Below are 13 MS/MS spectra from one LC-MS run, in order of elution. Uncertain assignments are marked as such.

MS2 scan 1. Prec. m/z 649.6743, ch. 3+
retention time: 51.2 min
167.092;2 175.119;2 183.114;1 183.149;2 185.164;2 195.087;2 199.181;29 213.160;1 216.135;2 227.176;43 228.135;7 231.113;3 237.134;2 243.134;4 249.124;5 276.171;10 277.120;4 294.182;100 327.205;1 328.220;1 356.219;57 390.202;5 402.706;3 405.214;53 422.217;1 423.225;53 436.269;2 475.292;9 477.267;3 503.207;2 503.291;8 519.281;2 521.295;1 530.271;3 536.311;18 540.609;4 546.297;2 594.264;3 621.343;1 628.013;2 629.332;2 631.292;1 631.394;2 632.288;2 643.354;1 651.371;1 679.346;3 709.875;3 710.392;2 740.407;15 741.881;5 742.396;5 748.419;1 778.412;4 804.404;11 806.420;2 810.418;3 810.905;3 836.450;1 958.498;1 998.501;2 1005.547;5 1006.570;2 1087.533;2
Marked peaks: y1 +R (175.119), y4 +SGA (390.202), y6 +GM[Oxidation] (594.264), y8 +PI (804.404), y8^2 (402.706), y10 +GH (998.501), y16^2 (741.881), y17^2 +H (810.418), y17^3 (540.609), b2 +IN (228.135), b3 +V (327.205), b8 (748.419), b11 +SLG (1005.547), y6-CH4SO (530.271), y7-CH4SO (643.354), y8-CH4SO (740.407), y17-CH4SO^2 (778.412)
Best hit: INVHGGAVSLGHPIGM[Oxidation]SGAR at M+1
Estimated confidence: fairly confident, 85%
Order not shown by the fragments: I1-N2, G5-V8, S9-L10, P13-I14, G15-M16, S17-A19

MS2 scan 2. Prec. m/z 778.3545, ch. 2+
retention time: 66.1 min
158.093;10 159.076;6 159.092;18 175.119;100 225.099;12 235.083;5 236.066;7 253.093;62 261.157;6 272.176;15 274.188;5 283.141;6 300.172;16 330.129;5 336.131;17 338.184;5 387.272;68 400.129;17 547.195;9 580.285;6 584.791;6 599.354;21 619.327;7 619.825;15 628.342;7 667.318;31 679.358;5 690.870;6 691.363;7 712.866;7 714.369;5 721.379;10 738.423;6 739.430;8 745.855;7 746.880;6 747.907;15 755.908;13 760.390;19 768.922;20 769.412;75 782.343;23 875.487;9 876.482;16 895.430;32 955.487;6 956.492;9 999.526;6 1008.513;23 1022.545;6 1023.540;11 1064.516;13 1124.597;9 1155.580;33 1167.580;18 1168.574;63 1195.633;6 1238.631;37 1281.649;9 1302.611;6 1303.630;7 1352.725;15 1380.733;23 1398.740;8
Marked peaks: y1 +R (175.119), y2 +Y (338.184), y5 +GGQ (580.285), y6 +S (667.318), y7 +D (782.343), y8 +L (895.430), y9 +L (1008.513), y10 +F (1155.580), y11 +M[Oxidation] (1302.611), b2 +DH (253.093), b3 +M[Oxidation] (400.129), b4 +F (547.195), y1-NH3 (158.093), b2-H2O (235.083), b3-CH4SO (336.131), a2 (225.099), parent-CH4SO^2 (745.855)
Best hit: DHM[Oxidation]FLLDSGGQYR at M+1
Estimated confidence: confident, 99%
Order not shown by the fragments: D1-H2, G9-Q11

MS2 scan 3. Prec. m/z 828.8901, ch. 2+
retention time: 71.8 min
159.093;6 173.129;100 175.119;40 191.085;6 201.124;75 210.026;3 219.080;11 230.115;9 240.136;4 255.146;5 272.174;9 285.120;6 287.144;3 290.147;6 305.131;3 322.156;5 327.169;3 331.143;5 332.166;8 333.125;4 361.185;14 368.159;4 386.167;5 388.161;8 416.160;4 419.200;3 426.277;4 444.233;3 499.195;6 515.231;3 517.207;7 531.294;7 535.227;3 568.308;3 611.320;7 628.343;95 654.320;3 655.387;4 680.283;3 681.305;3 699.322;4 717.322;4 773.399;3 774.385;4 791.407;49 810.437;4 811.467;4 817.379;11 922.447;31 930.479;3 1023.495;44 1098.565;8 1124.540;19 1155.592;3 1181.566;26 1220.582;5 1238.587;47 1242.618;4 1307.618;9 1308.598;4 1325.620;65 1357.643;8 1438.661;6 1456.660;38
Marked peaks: y1 +R (175.119), y2 +D (290.147), y3 +A (361.185), y5 +GI (531.294), y6 +P (628.343), y7 +Y (791.407), y8 +M (922.447), y9 +T (1023.495), y10 +T (1124.540), y11 +G (1181.566), y12 +G (1238.587), y13 +S (1325.620), y14 +M (1456.660), b2 +TV (201.124), b3 +M (332.166), b4 +S (419.200), y6-NH3 (611.320), y7-H2O (773.399), y7-NH3 (774.385), y12-H2O (1220.582), y13-H2O (1307.618), y13-NH3 (1308.598), y14-H2O (1438.661), b6-H2O (515.231), b8-H2O (717.322), a2 (173.129), internal MS-CO (191.085), internal MS (219.080), internal MSGG (333.125)
Best hit: TVMSGGTTMYPGIADR
Estimated confidence: confident, 99%
Source protein: Actin, muscle-type A1 (P07836); Order not shown by the fragments: T1-V2, G12-I13

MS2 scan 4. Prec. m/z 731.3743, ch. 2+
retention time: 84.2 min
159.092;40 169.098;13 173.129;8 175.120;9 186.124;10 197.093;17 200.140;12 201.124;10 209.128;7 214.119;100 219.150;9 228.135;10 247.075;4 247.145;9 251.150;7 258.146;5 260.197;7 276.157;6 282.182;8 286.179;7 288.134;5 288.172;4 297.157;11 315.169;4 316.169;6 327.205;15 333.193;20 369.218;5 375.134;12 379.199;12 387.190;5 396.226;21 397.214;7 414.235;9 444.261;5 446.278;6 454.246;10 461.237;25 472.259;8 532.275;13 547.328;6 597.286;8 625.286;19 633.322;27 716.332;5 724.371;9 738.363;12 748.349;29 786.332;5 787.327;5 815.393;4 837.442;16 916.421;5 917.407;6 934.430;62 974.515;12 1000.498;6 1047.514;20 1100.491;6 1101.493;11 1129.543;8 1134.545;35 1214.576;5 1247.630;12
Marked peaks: y2 +EK (276.157), y4 +GQ (461.237), y5 +A (532.275), y6 +T (633.322), y7 +D (748.349), y8 +W (934.430), y9 +I (1047.514), y10 +S (1134.545), y11 +L (1247.630), b2 +VN (214.119), b3 +L (327.205), b4 +S (414.235), y2-H2O (258.146), y3-NH3 (387.190), y8-H2O (916.421), y8-NH3 (917.407), b2-NH3 (197.093), b4-H2O (396.226), a2 (186.124), internal LS-CO (173.129), internal NL-CO (200.140), internal LS (201.124), internal NL (228.135), internal NLS-H2O (297.157), internal NLS (315.169), W immonium (159.092)
Best hit: VNLSIWDTAGQEK at M+1
Estimated confidence: confident, 99%
Order not shown by the fragments: V1-N2, G10-Q11, E12-K13

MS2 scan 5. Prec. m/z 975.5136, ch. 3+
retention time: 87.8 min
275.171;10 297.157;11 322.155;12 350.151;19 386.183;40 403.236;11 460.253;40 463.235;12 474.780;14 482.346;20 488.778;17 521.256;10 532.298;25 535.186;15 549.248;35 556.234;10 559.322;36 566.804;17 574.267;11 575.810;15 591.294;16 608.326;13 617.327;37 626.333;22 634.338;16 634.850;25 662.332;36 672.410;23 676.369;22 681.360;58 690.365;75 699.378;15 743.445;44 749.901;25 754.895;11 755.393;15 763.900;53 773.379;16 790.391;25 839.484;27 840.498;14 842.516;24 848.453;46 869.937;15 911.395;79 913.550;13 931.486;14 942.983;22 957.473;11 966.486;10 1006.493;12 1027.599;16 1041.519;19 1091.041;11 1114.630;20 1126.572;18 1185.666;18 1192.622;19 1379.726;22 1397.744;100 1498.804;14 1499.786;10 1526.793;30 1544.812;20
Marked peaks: y2 +QK (275.171), y4 +GA (403.236), y5 +G (460.253), y6 +V (559.322), y7 +I (672.410), y8 +A (743.445), y9 +V (842.516), y10 +A (913.550), y11 +N (1027.599), y12 +S (1114.630), y13 +A (1185.666), y15 +PD (1397.744), y15^2 (699.378), y16 +F (1544.812), b4 (482.346), b7 +WGN (839.484), b8^2 +H (488.778), b9^2 +S (532.298), b10^2 +S (575.810), b11^2 +T (626.333), b12 +Q (1379.726), b12^2 (690.365), b13 +F (1526.793), b13^2 (763.900), b15^2 +PD (869.937), b19^2 (1041.519), b20^2 +V (1091.041), b21^2 +A (1126.572), b10-H2O^2 (566.804), b11-H2O^2 (617.327), b12-H2O^2 (681.360), b13-H2O^2 (754.895), b13-NH3^2 (755.393), a13 (1498.804)
Best hit: RVIIWGNHSSTQFPDASNAVAIVGGAQK at M+1
Estimated confidence: confident, 99%
Order not shown by the fragments: R1-I4, W5-N7, P14-D15, G25-A26, Q27-K28

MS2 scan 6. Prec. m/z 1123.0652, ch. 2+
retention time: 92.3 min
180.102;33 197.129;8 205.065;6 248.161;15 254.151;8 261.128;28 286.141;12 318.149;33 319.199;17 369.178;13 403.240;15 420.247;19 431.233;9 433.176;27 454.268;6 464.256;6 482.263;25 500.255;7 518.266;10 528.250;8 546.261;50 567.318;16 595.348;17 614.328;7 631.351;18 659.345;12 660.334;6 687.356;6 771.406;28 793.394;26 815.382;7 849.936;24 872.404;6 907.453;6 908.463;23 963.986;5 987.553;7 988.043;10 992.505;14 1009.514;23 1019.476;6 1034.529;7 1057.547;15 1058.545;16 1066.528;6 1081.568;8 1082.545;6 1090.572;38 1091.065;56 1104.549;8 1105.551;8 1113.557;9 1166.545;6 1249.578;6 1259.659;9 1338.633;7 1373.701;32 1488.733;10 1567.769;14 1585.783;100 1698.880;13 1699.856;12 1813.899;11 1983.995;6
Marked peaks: y2 +TK (248.161), y3 +A (319.199), y4 +T (420.247), y5 +F (567.318), y7 +GF (771.406), y8 +H (908.463), y9 +T (1009.514), y11 +HL (1259.659), y13 +GG (1373.701), y13^2 (687.356), y14 +D (1488.733), y15 +P (1585.783), y15^2 (793.394), y16 +L (1698.880), y16^2 (849.936), y17 +D (1813.899), y17^2 (907.453), y18^2 +L (963.986), y19 +G (1983.995), y19^2 (992.505), b2 +IM[Oxidation] (261.128), b3 +G (318.149), b4 +L (431.233), b5 +D (546.261), b6 +L (659.345), y15-H2O (1567.769), b2-CH4SO (197.129), b3-CH4SO (254.151), b5-CH4SO (482.263), b5-H2O (528.250), b6-CH4SO (595.348), a4 (403.240), a5 (518.266), a6 (631.351), parent-CH4SO^2 (1090.572), parent-H2O^2 (1113.557), internal M[Oxidation]G (205.065), internal GLD (286.141), internal M[Oxidation]GLD (433.176), parent-CH4SO^2 iso1 (1091.065)
Best hit: IM[Oxidation]GLDLPDGGHLTHGFFTATK at M+1
Estimated confidence: confident, 99%
Source protein: Serine hydroxymethyltransferase (692975, Q2F5L3); Order not shown by the fragments: I1-M2, H11-L12, G15-F16, T20-K21

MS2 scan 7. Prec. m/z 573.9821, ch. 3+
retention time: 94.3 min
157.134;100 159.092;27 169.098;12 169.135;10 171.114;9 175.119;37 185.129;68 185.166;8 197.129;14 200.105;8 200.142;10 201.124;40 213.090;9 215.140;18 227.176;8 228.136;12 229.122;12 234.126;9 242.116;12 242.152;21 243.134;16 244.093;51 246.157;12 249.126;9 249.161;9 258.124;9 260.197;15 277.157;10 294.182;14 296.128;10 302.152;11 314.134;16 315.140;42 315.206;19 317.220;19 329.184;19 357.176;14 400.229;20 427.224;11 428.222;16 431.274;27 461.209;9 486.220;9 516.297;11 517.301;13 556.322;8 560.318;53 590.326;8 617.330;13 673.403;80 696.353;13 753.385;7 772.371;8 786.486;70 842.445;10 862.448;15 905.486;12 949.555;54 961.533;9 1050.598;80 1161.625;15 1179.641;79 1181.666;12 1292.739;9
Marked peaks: y1 +R (175.119), y2 +A (246.157), y3 +K[Carbamidomethyl] (431.274), y4 +E (560.318), y5 +L (673.403), y6 +L (786.486), y7 +Y (949.555), y8 +T (1050.598), y9 +E (1179.641), y9^2 (590.326), y10 +I (1292.739), b2 +LA (185.129), b3 +G (242.152), b5 +AD (428.222), y9-H2O (1161.625), b8-H2O (753.385), a2 (157.134), internal AGA (200.105), internal DI-CO (201.124), internal IE-CO (215.140), internal LL (227.176), internal DI (229.122), internal IE (243.134), internal GAD (244.093), internal YL-CO (249.161), internal YL (277.157), internal GADI (357.176)
Best hit: LAGADIETYLLEK[Carbamidomethyl]AR
Estimated confidence: fairly confident, 90%
Order not shown by the fragments: L1-A2, A4-D5

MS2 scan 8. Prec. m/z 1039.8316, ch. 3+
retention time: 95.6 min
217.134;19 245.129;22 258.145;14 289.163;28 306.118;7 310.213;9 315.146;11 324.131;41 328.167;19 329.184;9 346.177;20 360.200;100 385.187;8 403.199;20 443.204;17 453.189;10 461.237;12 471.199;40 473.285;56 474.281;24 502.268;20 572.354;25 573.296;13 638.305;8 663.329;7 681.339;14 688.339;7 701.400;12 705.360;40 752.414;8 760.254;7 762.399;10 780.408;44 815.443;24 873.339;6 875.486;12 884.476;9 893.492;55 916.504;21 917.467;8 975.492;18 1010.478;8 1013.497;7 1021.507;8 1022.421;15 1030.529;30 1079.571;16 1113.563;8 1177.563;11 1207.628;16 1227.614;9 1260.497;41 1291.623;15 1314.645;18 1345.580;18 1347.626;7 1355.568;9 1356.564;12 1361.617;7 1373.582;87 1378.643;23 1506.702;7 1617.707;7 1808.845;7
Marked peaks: y2 +NR (289.163), y3 +A (360.200), y4 +I (473.285), y5 +V (572.354), y6 +E (701.400), y7 +N (815.443), y9 +NT (1030.529), y10 +M[Oxidation] (1177.563), y11 +N (1291.623), y12 +S (1378.643), y13 +Q (1506.702), b3 +EGH (324.131), b4 +F (471.199), b6 +PL (681.339), b7 +V (780.408), b8 +I (893.492), b9 +W (1079.571), b10 +Q (1207.628), y9-NH3 (1013.497), y10-CH4SO (1113.563), y11-CH4SO (1227.614), y12-NH3 (1361.617), y24-H2O^2 (1314.645), b3-H2O (306.118), b4-H2O (453.189), b6-H2O (663.329), b7-H2O (762.399), b8-H2O (875.486), a4 (443.204), a7 (752.414), internal FP-CO (217.134), internal FP (245.129), internal PLV (310.213), internal WQ (315.146)
Best hit: EGHFPLVIWQTGSGTQSNM[Oxidation]NTNEVIANR at M+1
Estimated confidence: fairly confident, 95%
Order not shown by the fragments: E1-H3, P5-L6, T11-T15, N20-T21, N27-R28

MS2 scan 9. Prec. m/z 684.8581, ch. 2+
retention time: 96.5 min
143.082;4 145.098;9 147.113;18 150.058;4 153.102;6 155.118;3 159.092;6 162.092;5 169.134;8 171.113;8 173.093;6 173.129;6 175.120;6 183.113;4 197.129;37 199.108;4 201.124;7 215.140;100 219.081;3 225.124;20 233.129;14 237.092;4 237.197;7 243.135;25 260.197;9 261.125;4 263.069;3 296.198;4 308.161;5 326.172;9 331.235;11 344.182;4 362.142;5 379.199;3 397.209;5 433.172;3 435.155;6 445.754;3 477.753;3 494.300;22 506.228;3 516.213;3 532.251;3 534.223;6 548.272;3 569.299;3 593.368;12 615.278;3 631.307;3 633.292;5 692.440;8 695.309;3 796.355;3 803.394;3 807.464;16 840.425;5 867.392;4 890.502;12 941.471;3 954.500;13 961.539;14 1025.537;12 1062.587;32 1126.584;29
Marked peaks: y1 +K (147.113), y2 +L (260.197), y3 +A (331.235), y4 +Y (494.300), y5 +V (593.368), y6 +V (692.440), y7 +D (807.464), y8 +M[Oxidation] (954.500), y8^2 (477.753), y9 +A (1025.537), y10 +T (1126.584), b2 +[Acetyl]-TV (243.135), b3 +T (344.182), y8-CH4SO (890.502), y8-CH4SO^2 (445.754), y9-CH4SO (961.539), y10-CH4SO (1062.587), b2-H2O (225.124), b3-H2O (326.172), b4-H2O (397.209), a2 (215.140), internal TA-CO (145.098), internal TA (173.093), internal VT-CO (173.129), internal VT-H2O (183.113), internal VT (201.124), internal AM[Oxidation] (219.081), internal M[Oxidation]D (263.069), internal M[Oxidation]DV (362.142), internal TAM[Oxidation]D (435.155)
Best hit: [Acetyl]-TVTAM[Oxidation]DVVYALK
Estimated confidence: fairly confident, 85%
Order not shown by the fragments: T1-V2

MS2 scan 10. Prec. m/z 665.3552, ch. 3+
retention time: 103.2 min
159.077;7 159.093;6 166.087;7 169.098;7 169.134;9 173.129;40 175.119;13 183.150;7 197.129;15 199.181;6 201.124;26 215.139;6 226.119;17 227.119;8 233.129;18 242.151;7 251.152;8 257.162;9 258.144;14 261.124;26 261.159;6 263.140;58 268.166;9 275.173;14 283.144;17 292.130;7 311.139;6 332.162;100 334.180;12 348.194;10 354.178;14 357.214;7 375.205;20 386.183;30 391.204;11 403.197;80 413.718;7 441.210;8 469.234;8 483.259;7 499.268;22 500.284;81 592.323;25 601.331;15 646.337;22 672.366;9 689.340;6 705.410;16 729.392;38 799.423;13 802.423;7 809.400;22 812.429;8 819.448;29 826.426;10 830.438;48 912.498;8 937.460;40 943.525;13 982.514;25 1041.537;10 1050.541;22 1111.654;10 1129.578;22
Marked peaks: y2 +QK (275.173), y4 +PQ (500.284), y5 +T (601.331), y6 +A (672.366), y7 +G (729.392), y8 +T (830.438), y9 +L (943.525), b3 +TFH (386.183), b4 +I (499.268), b5 +F (646.337), b6 +Y (809.400), b7 +Q (937.460), b7^2 (469.234), b8 +L (1050.541), y2-H2O (257.162), y2-NH3 (258.144), y4-NH3 (483.259), y8-H2O (812.429), internal PQQ (354.178)
Best hit: TFHIFYQLLTGATPQQK at M+1
Estimated confidence: confident, 99%
Order not shown by the fragments: T1-H3, P14-Q15, Q16-K17

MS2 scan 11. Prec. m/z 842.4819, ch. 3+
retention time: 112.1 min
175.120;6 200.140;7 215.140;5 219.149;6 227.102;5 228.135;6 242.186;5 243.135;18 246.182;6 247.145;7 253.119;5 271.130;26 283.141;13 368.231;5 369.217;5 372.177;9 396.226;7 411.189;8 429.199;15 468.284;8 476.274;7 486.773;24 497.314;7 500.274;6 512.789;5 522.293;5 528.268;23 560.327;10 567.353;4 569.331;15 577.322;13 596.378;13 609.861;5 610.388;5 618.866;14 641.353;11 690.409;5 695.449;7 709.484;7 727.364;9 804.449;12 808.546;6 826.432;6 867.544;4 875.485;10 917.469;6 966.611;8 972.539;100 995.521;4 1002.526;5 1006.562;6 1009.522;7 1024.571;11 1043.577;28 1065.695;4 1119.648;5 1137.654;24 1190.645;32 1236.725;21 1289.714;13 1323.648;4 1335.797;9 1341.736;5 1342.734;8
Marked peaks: y2 +VK (246.182), y4 +TE (476.274), y5 +T (577.322), y6 +I (690.409), y7 +N (804.449), y8 +A (875.485), y9 +P (972.539), y9^2 (486.773), y10 +A (1043.577), y10^2 (522.293), y11 +F (1190.645), y12 +V (1289.714), b2 +[Acetyl]-VE (271.130), b3 +T (372.177), b4 +G (429.199), b5 +V (528.268), b6 +L (641.353), b10 (1024.571), b10^2 (512.789), b11 +I (1137.654), b11^2 (569.331), b12 +V (1236.725), b12^2 (618.866), b13 +V (1335.797), b2-H2O (253.119), b4-H2O (411.189), b10-H2O (1006.562), b11-H2O (1119.648), b11-H2O^2 (560.327), b12-H2O^2 (609.861), a2 (243.135), a5 (500.274), internal NI-CO (200.140), internal TI (215.140), internal VF-CO (219.149), internal NI (228.135), internal LK (242.186), internal VF (247.145), internal PAN (283.141), internal PGTI (369.217), internal PANI (396.226), internal PGTIV (468.284), internal PGTIVV (567.353)
Best hit: [Acetyl]-VETGVLKPGTIVVFAPANITTEVK
Estimated confidence: fairly confident, 85%
Order not shown by the fragments: V1-E2, K7-T10, T21-E22, V23-K24

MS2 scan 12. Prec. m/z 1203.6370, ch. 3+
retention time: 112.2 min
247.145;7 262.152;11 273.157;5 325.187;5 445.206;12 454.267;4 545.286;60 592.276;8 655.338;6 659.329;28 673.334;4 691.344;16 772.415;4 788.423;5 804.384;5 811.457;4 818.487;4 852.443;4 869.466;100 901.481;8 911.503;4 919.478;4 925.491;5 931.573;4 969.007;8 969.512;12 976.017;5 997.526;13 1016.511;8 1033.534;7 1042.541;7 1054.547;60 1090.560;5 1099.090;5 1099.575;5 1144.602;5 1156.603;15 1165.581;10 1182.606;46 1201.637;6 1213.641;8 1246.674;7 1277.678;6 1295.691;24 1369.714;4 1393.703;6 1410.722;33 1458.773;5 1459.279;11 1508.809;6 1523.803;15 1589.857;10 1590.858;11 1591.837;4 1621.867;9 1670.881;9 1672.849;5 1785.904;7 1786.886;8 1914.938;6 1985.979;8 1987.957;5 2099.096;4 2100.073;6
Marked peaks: y2 +SR (262.152), y4 +PW (545.286), y5 +N (659.329), y6 +I (772.415), y7 +P (869.466), y8 +Q (997.526), y9 +G (1054.547), y10 +Q (1182.606), y11 +I (1295.691), y12 +D (1410.722), y13 +L (1523.803), y14 +F (1670.881), y15 +D (1785.904), y16 +E (1914.938), y17 +A (1985.979), y26^2 (1458.773), b2 +VF (247.145), b7 (691.344), b9 +PI (901.481), b10 +D (1016.511), b11 +K (1144.602), b12 +G (1201.637), b15 +PPI (1508.809), b16^2 +L (811.457), b18^2 +AE (911.503), b19^2 +D (969.007), b20^2 +F (1042.541), b21^2 +L (1099.090), b22^2 +D (1156.603), b26^2 (1369.714), y7-NH3 (852.443), y10-NH3 (1165.581), y11-H2O (1277.678), y12-NH3 (1393.703), b7-H2O (673.334), b20-H2O^2 (1033.534), b21-NH3^2 (1090.560), internal SGK (273.157), internal PIN (325.187), internal KPID (454.267), b19^2 iso1 (969.512), y26^2 iso1 (1459.279)
Best hit: VFN[Deamidated]GSGKPIDKGPPILAEDFLDIQGQPINPWSR at M+2
Estimated confidence: fairly confident, 90%
Order not shown by the fragments: V1-F2, N3-K7, P8-I9, P13-I15, P30-W31, S32-R33

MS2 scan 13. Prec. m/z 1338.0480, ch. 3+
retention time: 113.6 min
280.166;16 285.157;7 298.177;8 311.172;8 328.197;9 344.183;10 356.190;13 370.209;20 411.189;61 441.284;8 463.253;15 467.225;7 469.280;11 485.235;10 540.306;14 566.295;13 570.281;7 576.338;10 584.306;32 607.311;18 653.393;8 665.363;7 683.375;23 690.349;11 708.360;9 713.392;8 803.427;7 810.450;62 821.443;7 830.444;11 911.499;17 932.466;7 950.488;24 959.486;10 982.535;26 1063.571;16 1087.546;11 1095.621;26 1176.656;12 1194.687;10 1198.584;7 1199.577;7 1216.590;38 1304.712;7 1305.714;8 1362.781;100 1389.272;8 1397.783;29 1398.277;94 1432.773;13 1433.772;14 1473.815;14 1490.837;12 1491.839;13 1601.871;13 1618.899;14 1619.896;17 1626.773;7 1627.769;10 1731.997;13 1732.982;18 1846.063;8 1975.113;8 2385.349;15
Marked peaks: y5 (463.253), y6 +L (576.338), y7 +H (713.392), y8 +P (810.450), y9 +T (911.499), y10 +A (982.535), y11 +I (1095.621), y12 +V (1194.687), y14 +PA (1362.781), y15 +Q (1490.837), y16 +Q (1618.899), y17 +I (1731.997), y27^2 (1397.783), b4 (285.157), b6 +AL (469.280), b7 +D (584.306), b8 +V (683.375), b9 +F (830.444), b10 +E (959.486), b11 +Q (1087.546), b12 +E (1216.590), b16 (1626.773), y15-NH3 (1473.815), y16-NH3 (1601.871), y27-NH3^2 (1389.272), b7-H2O (566.295), b8-H2O (665.363), b12-H2O (1198.584), a6 (441.284), internal PVT-H2O (280.166), internal PVT (298.177), internal TLE (344.183), internal IQQ (370.209), internal PPTD (411.189), internal PVTLE (540.306), internal PPTDPV (607.311), internal PVTLEI (653.393), b12-H2O iso1 (1199.577), y27^2 iso1 (1398.277), y15 iso1 (1491.839), y16 iso1 (1619.896), b16 iso1 (1627.769)
Best hit: VGGAALDVFEQEPPTDPVTLEIIQQPAVIATPHLGASTK at M+2
Estimated confidence: leaning, 80%
Other possibilities: VGGAALDVFEQEPPTDPVTLEIIQ[Deamidated]QPAVIATPHLGASTK at M+1 [doubtful, 15%]

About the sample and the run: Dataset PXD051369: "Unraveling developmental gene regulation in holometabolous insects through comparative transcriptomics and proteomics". Origin (species): Bombyx mori. Peptides were generated by digestion with trypsin. MS/MS on Orbitrap Exploris 480, fragmentation by HCD.